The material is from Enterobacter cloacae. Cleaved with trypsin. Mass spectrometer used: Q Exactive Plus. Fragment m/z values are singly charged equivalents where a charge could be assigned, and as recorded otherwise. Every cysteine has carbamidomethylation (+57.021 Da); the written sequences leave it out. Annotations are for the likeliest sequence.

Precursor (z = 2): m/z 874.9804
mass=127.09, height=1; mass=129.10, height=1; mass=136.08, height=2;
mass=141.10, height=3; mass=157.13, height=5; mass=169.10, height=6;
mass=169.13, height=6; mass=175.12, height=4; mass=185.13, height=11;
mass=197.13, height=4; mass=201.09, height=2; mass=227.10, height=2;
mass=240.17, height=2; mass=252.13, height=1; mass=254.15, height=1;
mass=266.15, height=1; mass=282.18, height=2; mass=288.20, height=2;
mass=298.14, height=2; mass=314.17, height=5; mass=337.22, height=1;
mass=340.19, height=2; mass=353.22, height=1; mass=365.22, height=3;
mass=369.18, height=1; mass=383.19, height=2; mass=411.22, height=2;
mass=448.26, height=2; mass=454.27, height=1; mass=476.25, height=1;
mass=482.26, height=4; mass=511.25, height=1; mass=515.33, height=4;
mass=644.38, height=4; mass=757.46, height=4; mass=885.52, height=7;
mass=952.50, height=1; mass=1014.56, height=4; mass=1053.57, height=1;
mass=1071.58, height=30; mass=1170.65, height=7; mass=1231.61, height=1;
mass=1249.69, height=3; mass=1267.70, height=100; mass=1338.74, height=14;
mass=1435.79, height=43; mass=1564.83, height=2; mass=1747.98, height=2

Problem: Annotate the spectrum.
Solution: y1 at 175.12, y2 at 288.20, y4 at 515.33, y5 at 644.38, y6 at 757.46, y7 at 885.52, y8 at 1014.56, y9 at 1071.58, y10 at 1170.65, y11 at 1267.70, y12 at 1338.74, y13 at 1435.79, y14 at 1564.83, b2 at 185.13, b3 at 314.17, b4 at 411.22, b5 at 482.26, y9-H2O at 1053.57, y11-H2O at 1249.69, a2 at 157.13, internal-PA-CO at 141.10, internal-PA at 169.10, internal-PV-CO at 169.13, internal-PV at 197.13, internal-AE at 201.09, internal-EP at 227.10, internal-PVG at 254.15, internal-PAP at 266.15, internal-AEP at 298.14, internal-PAPV at 365.22, internal-AEPA at 369.18, internal-PVGE at 383.19, internal-PVGEQ at 511.25

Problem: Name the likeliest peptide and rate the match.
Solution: LAEPAPVGEQLENILR (0.99)

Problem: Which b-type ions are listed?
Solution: b2, b3, b4 and b5.

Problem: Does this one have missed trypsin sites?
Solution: No, none.

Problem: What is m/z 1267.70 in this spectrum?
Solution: m/z 1267.70, ion y11, the last 11 residues (PVGEQLENILR), charge 1+.

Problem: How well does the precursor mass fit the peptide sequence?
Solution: theoretical_mz=874.9807; error=-0.3 ppm.